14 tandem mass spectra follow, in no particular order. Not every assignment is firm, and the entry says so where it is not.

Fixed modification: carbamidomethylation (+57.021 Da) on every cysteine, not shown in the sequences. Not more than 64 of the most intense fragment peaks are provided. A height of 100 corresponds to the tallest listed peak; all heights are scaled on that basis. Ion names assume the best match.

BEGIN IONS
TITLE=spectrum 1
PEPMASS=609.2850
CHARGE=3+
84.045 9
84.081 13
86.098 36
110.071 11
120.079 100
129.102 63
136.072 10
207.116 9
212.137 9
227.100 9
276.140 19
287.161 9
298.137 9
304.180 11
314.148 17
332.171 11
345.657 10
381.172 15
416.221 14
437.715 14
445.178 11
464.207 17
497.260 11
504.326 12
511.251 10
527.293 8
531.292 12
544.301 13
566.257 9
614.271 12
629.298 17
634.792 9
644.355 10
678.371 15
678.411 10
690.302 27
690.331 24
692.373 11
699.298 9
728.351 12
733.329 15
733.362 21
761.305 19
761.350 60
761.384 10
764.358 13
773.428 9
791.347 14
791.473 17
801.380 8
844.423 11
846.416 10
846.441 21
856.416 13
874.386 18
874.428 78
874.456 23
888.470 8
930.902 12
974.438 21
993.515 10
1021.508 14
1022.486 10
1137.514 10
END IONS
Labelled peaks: 690.331: y5 | 345.657: y5 2+ | 761.350: b7 | 381.172: b7 2+ | 874.428: b8 | 437.715: b8 2+ | 129.102: y1-H2O | 856.416: b8-H2O | 84.045: immonium E-H2O | 84.081: immonium K-NH3 | 86.098: immonium L/I | 110.071: immonium H | 120.079: immonium F | 136.072: immonium Y
Ranked matches:
  KIMDSGELDFYQHDK, possible, 60%

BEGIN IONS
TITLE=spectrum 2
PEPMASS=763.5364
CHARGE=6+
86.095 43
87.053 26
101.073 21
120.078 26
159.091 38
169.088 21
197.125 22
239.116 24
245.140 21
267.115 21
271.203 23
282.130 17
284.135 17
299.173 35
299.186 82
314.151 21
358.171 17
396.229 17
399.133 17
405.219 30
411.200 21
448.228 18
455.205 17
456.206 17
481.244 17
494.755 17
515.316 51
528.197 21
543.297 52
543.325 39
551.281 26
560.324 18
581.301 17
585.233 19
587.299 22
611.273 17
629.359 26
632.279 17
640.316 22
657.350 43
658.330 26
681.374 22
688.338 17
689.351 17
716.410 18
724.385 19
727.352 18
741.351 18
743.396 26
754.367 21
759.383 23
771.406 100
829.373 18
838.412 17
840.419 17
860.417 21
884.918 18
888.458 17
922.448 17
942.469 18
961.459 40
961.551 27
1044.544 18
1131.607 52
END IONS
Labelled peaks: 551.281: y4 | 688.338: y5 | 759.383: y6 | 860.417: y7 | 299.186: b3 | 396.229: b4 | 543.297: b5 | 657.350: b6 | 405.219: y3-NH3 | 640.316: b6-NH3 | 754.367: b7-NH3 | 86.095: immonium L/I | 87.053: immonium N | 120.078: immonium F | 159.091: immonium W
Ranked matches:
  RAAPFNNWMEGAMEDLQDMFIVHSIEEIQSLITAHEQFK, possible, 60%

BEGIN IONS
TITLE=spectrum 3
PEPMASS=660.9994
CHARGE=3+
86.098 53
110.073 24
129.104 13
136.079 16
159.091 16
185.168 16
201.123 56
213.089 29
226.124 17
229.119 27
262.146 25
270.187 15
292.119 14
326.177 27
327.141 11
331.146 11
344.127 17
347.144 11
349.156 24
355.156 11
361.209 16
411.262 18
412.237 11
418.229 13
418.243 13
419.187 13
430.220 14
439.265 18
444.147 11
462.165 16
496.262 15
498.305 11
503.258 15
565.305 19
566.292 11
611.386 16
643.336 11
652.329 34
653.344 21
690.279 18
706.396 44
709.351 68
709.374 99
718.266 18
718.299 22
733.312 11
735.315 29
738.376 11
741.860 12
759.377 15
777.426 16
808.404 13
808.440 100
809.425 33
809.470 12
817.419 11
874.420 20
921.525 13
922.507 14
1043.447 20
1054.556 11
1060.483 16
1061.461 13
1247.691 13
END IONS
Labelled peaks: 361.209: y3 | 418.229: y4 | 565.305: y5 | 652.329: y6 | 709.351: y7 | 808.404: y8 | 229.119: b2 | 129.104: y1-H2O | 718.266: b7-NH3 | 1043.447: b10-NH3 | 201.123: a2 | 86.098: immonium L/I
Ranked matches:
  DLDGNGYPDLIVGSFGVDK, probable, 90%
PTMs: none
Elemental formula: C88H133N21O31
Calculated mass: 1979.9476 Da
Explained intensity: 25%
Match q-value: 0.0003
Order not fixed by the main ion series: D1-L2, D3-I11, V17-K19

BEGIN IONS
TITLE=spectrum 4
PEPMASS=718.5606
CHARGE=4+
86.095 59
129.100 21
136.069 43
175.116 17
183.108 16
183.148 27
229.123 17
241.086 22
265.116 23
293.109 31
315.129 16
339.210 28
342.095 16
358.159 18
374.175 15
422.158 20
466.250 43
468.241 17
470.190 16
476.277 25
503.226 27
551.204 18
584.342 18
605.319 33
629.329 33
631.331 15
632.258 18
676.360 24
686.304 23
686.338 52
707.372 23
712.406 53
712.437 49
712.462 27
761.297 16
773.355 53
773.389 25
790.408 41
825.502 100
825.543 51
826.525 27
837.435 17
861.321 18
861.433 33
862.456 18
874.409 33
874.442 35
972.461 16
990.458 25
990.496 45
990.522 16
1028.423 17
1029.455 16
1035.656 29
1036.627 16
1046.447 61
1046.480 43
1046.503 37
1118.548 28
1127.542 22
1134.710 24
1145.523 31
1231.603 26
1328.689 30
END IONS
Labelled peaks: 175.116: y1 | 466.250: y3 | 686.338: y5 | 773.355: y6 | 874.409: y7 | 1046.447: y9 | 1145.523: y10 | 374.175: b3 | 632.258: b5 | 761.297: b6 | 1028.423: y9-H2O | 358.159: int. LED | 422.158: int. YEE | 86.095: immonium L/I
Ranked matches:
  (pyro)-QVYEEEYGSSLEDDVVGDTSGYYQR, probable, 90%
PTMs: cyclisation to pyroglutamate on the N-terminus
Elemental formula: C124H175N29O50
Calculated mass: 2870.2043 Da
Explained intensity: 24%
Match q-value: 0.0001
Order not fixed by the main ion series: Q1-Y3, Y7-V15, G17-D18, G21-Y22, Y23-Q24

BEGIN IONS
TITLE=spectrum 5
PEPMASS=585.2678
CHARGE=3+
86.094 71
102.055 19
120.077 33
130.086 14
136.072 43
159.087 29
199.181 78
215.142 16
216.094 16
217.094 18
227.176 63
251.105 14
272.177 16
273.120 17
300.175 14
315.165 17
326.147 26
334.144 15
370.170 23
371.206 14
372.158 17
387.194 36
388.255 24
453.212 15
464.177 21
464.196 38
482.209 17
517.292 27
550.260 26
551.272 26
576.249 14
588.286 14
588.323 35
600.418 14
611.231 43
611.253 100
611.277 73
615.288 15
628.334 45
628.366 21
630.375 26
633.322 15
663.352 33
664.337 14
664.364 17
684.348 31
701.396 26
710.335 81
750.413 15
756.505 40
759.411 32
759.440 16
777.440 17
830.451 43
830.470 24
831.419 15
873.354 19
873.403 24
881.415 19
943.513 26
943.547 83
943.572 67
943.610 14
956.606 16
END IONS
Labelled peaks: 464.196: y3 | 611.277: y4 | 710.335: y5 | 873.403: y6 | 300.175: b2 | 881.415: b7 | 272.177: a2 | 102.055: immonium E
Ranked matches:
  IWTSYTEYVFCRE, probable, 90%
PTMs: only the fixed ones
Elemental formula: C81H112N18O24S
Calculated mass: 1752.7818 Da
Explained intensity: 15%
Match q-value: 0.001
Order not fixed by the main ion series: I1-W2, T3-E7, C11-E13

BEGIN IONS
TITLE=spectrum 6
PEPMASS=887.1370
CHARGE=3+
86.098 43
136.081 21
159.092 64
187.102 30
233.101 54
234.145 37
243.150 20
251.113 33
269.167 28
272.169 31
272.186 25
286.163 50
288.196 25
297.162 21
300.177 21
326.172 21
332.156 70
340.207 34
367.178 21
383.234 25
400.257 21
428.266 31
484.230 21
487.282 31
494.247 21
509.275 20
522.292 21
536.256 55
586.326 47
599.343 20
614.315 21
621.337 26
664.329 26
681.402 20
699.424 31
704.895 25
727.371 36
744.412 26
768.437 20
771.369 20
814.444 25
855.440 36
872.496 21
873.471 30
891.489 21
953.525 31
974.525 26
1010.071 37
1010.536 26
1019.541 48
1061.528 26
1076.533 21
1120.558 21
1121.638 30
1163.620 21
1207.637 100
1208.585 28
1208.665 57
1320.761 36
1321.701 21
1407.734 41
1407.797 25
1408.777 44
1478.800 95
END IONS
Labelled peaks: 234.145: y2 | 509.275: y4 | 136.081: b2 2+ | 243.150: b4 2+ | 614.315: b5 | 1010.536: b18 2+ | 86.098: immonium L/I
Ranked matches:
  NRITEVGLEGFLATVQYQMQFSK, possible, 55%

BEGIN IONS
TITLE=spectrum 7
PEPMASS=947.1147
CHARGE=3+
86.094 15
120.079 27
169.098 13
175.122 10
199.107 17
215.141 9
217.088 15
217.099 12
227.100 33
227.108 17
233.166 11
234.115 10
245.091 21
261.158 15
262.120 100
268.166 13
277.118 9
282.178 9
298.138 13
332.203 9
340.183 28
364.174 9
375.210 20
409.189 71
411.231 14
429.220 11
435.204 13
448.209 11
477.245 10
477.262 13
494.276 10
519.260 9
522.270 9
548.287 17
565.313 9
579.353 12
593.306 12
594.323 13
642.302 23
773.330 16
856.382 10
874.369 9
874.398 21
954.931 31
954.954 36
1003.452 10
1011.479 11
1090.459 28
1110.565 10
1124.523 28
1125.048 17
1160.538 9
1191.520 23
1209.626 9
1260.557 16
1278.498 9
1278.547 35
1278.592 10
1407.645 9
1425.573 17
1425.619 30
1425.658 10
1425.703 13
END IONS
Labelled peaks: 175.122: y1 | 429.220: b3 | 874.398: b8 | 1003.452: b9 | 1090.459: b10 | 1191.520: b11 | 856.382: b8-H2O | 86.094: immonium L/I | 120.079: immonium F
Ranked matches:
  (ac)-WSLTASEGESTTAHFFLGAGDEGLGTR, possible, 55%
  GVRSSLEGHGQHRANTTMHVCWYR, unlikely, 5%
More than one peptide fits the precursor and some of the fragments.

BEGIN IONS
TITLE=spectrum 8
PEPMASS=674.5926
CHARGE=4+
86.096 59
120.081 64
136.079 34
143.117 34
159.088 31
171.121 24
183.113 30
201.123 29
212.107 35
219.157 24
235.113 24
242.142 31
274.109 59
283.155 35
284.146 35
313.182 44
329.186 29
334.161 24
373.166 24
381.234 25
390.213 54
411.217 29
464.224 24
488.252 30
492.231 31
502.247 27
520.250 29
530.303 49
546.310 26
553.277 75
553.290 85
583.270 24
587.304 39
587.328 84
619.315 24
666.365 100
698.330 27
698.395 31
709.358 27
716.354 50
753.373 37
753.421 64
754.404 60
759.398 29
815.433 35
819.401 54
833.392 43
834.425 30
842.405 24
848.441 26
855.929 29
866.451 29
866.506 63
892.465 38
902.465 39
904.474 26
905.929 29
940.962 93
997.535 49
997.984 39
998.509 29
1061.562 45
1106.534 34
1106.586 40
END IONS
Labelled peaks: 530.303: y5 | 587.304: y6 | 716.354: y7 | 815.433: y8 | 902.465: y9 | 1106.534: y11 | 274.109: b3 | 520.250: b5 | 619.315: b6 | 819.401: b8 | 201.123: y2-NH3 | 329.186: y3-NH3 | 86.096: immonium L/I | 120.081: immonium F
Ranked matches:
  SADFVVEAIGDDVGTLGFSVEGPSQAK, probable, 90%
PTMs: none
Elemental formula: C118H183N29O43
Calculated mass: 2694.3025 Da
Explained intensity: 23%
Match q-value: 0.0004
Order not fixed by the main ion series: S1-D3, F4-V5, E7-A8, I9-L16, G17-F18, P23-K27

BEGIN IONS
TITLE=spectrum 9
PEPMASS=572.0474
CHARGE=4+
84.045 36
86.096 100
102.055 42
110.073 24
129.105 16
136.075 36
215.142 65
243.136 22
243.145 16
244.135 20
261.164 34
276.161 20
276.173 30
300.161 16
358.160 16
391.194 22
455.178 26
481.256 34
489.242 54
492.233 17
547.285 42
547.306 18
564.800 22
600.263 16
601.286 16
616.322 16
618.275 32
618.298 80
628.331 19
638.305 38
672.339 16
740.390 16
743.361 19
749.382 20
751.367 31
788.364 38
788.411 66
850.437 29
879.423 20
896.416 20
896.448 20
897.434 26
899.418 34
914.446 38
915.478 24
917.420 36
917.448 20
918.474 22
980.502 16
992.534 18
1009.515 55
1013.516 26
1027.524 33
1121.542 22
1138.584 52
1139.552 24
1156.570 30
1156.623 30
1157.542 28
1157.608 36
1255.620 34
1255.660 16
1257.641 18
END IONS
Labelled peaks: 489.242: y4 | 618.275: y5 | 917.420: y8 | 243.136: b2 | 743.361: b6 | 914.446: b8 | 1027.524: b9 | 1156.570: b10 | 1255.620: b11 | 628.331: b11 2+ | 749.382: b13 2+ | 243.145: y2-H2O | 600.263: y5-H2O | 899.418: y8-H2O | 1013.516: y18-NH3 2+ | 896.416: b8-H2O | 1009.515: b9-H2O | 1139.552: b10-NH3 | 740.390: b13-H2O 2+ | 102.055: a1 | 215.142: a2 | 84.045: immonium E-H2O | 86.096: immonium L/I | 110.073: immonium H | 136.075: immonium Y
Ranked matches:
  ELYLSHNGIEVIEGLENNNK, confident, 99%
PTMs: none
Elemental formula: C99H157N27O35
Calculated mass: 2284.1335 Da
Explained intensity: 45%
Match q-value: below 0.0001
Order not fixed by the main ion series: E1-L2, Y3-H6, N7-G8, G14-L15, N17-K20

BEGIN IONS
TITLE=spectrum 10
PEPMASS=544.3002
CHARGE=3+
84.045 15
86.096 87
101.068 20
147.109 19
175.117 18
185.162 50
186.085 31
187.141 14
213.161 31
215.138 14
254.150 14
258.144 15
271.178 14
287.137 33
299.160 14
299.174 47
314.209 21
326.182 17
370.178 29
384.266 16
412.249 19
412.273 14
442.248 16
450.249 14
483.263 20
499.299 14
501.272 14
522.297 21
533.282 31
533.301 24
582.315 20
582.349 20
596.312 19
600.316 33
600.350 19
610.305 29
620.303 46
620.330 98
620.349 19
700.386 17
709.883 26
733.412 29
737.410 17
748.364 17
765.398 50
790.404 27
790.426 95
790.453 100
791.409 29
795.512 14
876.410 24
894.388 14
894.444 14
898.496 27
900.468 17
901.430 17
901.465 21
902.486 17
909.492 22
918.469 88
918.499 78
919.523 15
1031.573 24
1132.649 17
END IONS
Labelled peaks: 175.117: y1 | 533.282: y4 | 620.330: y5 | 733.412: y6 | 790.426: y7 | 918.469: y8 | 1031.573: y9 | 709.883: y13 2+ | 213.161: b2 | 314.209: b3 | 499.299: b5 | 600.350: b6 | 898.496: b9 | 900.468: y8-H2O | 901.465: y8-NH3 | 582.315: b6-H2O | 185.162: a2 | 258.144: int. GLS | 287.137: int. TGQ | 299.174: int. LQG | 84.045: immonium Q-NH3 | 86.096: immonium L/I
Ranked matches:
  VITGQTLQGLSNLMR, confident, 99%
PTMs: none
Elemental formula: C69H123N21O22S
Calculated mass: 1629.8872 Da
Explained intensity: 45%
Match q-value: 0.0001
Order not fixed by the main ion series: V1-I2, G4-Q5, N12-M14

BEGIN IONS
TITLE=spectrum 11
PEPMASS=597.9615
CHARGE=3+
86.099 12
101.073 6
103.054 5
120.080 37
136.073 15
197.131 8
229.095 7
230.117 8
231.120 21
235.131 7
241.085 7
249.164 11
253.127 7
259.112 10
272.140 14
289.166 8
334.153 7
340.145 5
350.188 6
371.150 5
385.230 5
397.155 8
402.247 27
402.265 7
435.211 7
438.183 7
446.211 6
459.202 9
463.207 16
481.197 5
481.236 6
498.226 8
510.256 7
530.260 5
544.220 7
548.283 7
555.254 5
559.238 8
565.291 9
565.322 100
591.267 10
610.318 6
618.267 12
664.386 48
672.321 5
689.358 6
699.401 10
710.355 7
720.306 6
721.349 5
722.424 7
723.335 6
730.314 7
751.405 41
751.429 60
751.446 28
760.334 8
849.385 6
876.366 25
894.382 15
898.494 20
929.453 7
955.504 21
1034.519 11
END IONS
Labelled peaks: 289.166: y2 | 402.247: y3 | 565.322: y4 | 664.386: y5 | 751.405: y6 | 898.494: y7 | 955.504: y8 | 894.382: b8 | 272.140: y2-NH3 | 385.230: y3-NH3 | 548.283: y4-NH3 | 721.349: y12-NH3 2+ | 259.112: b2-H2O | 463.207: b4-H2O | 591.267: b5-H2O | 876.366: b8-H2O | 86.099: immonium L/I | 101.073: immonium Q | 120.080: immonium F | 136.073: immonium Y
Ranked matches:
  EFGFQNNGFSVYINR, probable, 90%
PTMs: none
Elemental formula: C82H114N22O24
Calculated mass: 1790.8376 Da
Explained intensity: 53%
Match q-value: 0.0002
Order not fixed by the main ion series: E1-N7, N14-R15

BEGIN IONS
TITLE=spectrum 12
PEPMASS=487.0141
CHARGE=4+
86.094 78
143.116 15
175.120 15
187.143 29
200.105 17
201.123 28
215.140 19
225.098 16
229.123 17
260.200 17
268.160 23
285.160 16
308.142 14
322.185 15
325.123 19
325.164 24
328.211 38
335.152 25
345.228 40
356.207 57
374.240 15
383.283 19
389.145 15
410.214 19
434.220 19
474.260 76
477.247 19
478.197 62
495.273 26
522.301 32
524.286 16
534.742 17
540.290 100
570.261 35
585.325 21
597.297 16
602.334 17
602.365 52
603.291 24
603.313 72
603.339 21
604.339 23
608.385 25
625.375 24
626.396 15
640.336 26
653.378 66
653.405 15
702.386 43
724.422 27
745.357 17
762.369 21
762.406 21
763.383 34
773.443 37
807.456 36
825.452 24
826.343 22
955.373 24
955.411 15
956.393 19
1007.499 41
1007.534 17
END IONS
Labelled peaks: 260.200: y2 | 374.240: y3 | 602.365: y5 | 762.369: y6 | 1007.499: y9 | 356.207: b3 | 540.290: b5 | 653.378: b6 | 724.422: b7 | 825.452: b8 | 585.325: y5-NH3 | 745.357: y6-NH3 | 807.456: b8-H2O | 328.211: a3 | 86.094: immonium L/I
Ranked matches:
  RQAPSIATIGSTCDLNLK, confident, 99%
PTMs: only the fixed ones
Elemental formula: C81H141N25O28S
Calculated mass: 1944.0099 Da
Explained intensity: 34%
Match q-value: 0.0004
Order not fixed by the main ion series: R1-A3, P4-S5, G10-T12, D14-L15, L17-K18

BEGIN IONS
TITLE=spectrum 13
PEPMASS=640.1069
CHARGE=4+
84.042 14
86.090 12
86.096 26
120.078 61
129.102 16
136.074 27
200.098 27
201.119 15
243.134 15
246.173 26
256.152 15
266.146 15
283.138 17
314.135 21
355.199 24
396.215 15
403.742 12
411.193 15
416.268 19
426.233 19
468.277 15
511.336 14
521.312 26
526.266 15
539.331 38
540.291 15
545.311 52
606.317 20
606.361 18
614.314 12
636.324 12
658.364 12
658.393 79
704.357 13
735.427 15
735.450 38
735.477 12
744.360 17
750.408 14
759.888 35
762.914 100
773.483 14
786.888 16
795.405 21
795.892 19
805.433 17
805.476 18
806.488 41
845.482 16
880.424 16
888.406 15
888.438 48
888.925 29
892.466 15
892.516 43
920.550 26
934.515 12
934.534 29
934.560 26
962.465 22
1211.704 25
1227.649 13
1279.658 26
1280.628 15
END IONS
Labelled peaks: 773.483: y7 | 920.550: y8 | 1211.704: y11 | 762.914: y14 2+ | 355.199: b4 | 426.233: b5 | 539.331: b6 | 735.450: b8 | 806.488: b9 | 934.534: b10 | 129.102: y1-H2O | 521.312: b6-H2O | 314.135: int. PTD | 411.193: int. PTDP | 86.096: immonium L/I | 120.078: immonium F
Ranked matches:
  APSVALPVAQVPTDPGHFSVLLDVK, probable, 90%
PTMs: none
Elemental formula: C118H189N29O34
Calculated mass: 2556.3952 Da
Explained intensity: 35%
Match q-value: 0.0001
Order not fixed by the main ion series: A1-V4, P7-V8, P12-D14, P15-H17, S19-K25

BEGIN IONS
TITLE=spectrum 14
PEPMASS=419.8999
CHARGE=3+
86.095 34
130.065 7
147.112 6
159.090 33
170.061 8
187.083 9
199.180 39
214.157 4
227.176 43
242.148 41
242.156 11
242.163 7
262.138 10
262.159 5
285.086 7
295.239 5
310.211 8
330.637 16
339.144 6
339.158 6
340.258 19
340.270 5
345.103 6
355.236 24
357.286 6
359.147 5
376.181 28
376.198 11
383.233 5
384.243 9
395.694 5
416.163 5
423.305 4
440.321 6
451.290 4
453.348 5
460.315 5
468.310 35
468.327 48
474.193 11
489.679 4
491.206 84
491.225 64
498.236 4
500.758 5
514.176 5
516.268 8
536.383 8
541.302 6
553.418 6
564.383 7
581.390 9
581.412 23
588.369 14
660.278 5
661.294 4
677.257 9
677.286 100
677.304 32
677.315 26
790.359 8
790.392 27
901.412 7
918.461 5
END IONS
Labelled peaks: 147.112: y1 | 262.138: y2 | 376.181: y3 | 491.206: y4 | 677.286: y5 | 339.144: y5 2+ | 790.359: y6 | 395.694: y6 2+ | 516.268: y8 2+ | 227.176: b2 | 340.258: b3 | 468.310: b4 | 581.412: b5 | 330.637: y5-NH3 2+ | 901.412: y7-NH3 | 451.290: b4-NH3 | 564.383: b5-NH3 | 199.180: a2 | 440.321: a4 | 242.148: int. IQ | 345.103: int. DND | 86.095: immonium L/I | 159.090: immonium W
Ranked matches:
  LIIQIWDNDK, confident, 99%
PTMs: none
Elemental formula: C58H92N14O17
Calculated mass: 1256.6765 Da
Explained intensity: 56%
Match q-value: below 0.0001
Order not fixed by the main ion series: none

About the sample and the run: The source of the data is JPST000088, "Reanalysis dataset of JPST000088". Organism: Homo sapiens. Raw data were re-searched with three search engines and a combined score under target-decoy FDR control. Runs are repeated analyses of the same fibroblast line, with no experimental groups. Human dermal fibroblast proteome digested, analysed without prefractionation on a two-meter-long monolithic silica C18 capillary column coupled to a TripleTOF 5600; searched with ProteinPilot, X!Tandem and Comet at 1% FDR. Digestion was done with trypsin. Instrument: TripleTOF 5600.